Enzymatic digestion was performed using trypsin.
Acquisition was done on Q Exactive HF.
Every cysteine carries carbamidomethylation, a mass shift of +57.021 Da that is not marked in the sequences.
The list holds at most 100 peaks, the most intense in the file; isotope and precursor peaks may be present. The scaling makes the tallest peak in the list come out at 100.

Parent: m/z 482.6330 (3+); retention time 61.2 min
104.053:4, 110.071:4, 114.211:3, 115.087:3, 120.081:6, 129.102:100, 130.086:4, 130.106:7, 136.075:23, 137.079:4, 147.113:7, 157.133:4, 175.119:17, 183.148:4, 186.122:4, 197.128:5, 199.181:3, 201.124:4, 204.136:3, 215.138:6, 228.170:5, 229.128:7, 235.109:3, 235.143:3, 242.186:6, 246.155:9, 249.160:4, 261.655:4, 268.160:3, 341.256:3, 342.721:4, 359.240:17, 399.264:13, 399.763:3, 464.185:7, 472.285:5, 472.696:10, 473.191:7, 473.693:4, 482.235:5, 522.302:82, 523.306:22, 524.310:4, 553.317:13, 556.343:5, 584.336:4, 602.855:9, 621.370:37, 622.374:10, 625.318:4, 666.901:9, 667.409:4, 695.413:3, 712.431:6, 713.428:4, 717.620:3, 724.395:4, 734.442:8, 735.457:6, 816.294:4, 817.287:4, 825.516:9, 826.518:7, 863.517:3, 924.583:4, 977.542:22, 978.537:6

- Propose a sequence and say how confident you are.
  LKVKDQLVYLAR [99%]

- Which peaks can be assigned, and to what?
  136.075 immonium Y; 137.079 immonium Y M+1; 175.119 y(1); 228.170 int(KV); 229.128 y(2)-NH3; 242.186 b(2); 246.155 y(2); 261.655 y(4)^2; 341.256 b(3); 359.240 y(3); 522.302 y(4); 523.306 y(4) M+1; 524.310 y(4) M+2; 553.317 y(9)^2; 602.855 y(10)^2; 621.370 y(5); 622.374 y(5) M+1; 666.901 y(11)^2; 695.413 b(6)-NH3; 712.431 b(6); 713.428 b(6) M+1; 825.516 b(7); 826.518 b(7) M+1; 924.583 b(8); 977.542 y(8); 978.537 y(8) M+1